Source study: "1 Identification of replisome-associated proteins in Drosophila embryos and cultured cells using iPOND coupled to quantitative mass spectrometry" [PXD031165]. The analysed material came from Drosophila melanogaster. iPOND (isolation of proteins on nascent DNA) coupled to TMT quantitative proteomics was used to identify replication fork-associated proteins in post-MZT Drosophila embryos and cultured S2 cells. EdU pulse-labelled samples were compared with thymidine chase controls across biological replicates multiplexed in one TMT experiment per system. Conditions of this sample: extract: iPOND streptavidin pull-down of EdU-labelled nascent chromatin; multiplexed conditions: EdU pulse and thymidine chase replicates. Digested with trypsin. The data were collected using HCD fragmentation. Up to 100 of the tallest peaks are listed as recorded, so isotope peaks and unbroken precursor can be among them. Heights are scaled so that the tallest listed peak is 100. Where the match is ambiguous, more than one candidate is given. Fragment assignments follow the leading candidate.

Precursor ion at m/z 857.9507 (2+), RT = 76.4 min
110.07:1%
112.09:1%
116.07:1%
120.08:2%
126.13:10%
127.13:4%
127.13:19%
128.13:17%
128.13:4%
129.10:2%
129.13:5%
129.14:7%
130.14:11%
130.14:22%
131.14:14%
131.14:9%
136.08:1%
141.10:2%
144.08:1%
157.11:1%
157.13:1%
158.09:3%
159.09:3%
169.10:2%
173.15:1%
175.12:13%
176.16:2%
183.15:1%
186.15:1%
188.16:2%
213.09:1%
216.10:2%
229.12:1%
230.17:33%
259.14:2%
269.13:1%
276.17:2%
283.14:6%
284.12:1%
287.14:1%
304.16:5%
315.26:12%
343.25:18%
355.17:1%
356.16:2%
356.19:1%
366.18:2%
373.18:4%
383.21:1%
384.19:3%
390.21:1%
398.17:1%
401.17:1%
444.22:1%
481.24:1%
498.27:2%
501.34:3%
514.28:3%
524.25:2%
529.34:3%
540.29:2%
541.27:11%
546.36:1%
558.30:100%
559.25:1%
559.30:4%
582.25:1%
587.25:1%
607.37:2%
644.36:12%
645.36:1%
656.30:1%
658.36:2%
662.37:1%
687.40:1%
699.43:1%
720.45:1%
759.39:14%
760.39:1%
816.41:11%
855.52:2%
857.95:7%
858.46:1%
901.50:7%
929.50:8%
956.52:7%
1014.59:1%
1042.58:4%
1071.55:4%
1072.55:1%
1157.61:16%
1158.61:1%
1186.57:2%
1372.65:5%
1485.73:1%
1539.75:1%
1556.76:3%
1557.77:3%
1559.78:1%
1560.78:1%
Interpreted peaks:
  175.12 y1 +R
  276.17 y2 +T
  390.21 y3 +N
  558.30 y5 +PA
  956.52 y9
  1071.55 y10 +D
  1186.57 y11 +D
  1372.65 y12 +W
  343.25 b1 +(tmt)-L
  529.34 b2 +W
  644.36 b3 +D
  759.39 b4 +D
  816.41 b5 +G
  929.50 b6 +I
  1042.58 b7 +I
  1157.61 b8 +D
  157.11 y1-H2O
  158.09 y1-NH3
  259.14 y2-NH3
  373.18 y3-NH3
  444.22 y4-NH3
  540.29 y5-H2O
  541.27 y5-NH3
  656.30 y6-NH3
  315.26 a1
  501.34 a2
  901.50 a6
  1014.59 a7
  857.95 precursor^2+
  141.10 internal PA-CO
  169.10 internal PA
  213.09 internal DP
  216.10 internal NT
  229.12 internal ID
  269.13 internal ANT-H2O
  283.14 internal PAN
  284.12 internal DPA
  287.14 internal ANT
  384.19 internal PANT
  398.17 internal DPAN
  401.17 internal DDGI
  112.09 immonium R-NH3
  159.09 immonium W
  230.17 tag ion
  126.13 tag reporter
  127.13 tag reporter
  127.13 tag reporter
  128.13 tag reporter
  128.13 tag reporter
  129.13 tag reporter
  129.14 tag reporter
  130.14 tag reporter
  130.14 tag reporter
  131.14 tag reporter
  131.14 tag reporter
  559.30 y5 M+1
  645.36 b3 M+1
  760.39 b4 M+1
  858.46 precursor^2+ M+1
  1072.55 y10 M+1
  1158.61 b8 M+1
Matches: {"(tmt)-LWDDGIIDPANTR": "secure"}
Modified residues: a TMT 6/10/11-plex tag on the N-terminus
Formula: C73[13C]4H120N19[15N]O24
Monoisotopic mass: 1713.8889 Da
Precursor mass error: -1.2 ppm
Explained intensity: 89%
Bond coverage: 11 of 12
Source protein: Probable methylcrotonoyl-CoA carboxylase beta chain, mitochondrial (Mccc2, Q9V9A7)
Protein positions: 541-553
Organism: Drosophila melanogaster
Measured neutral mass: 1713.887 Da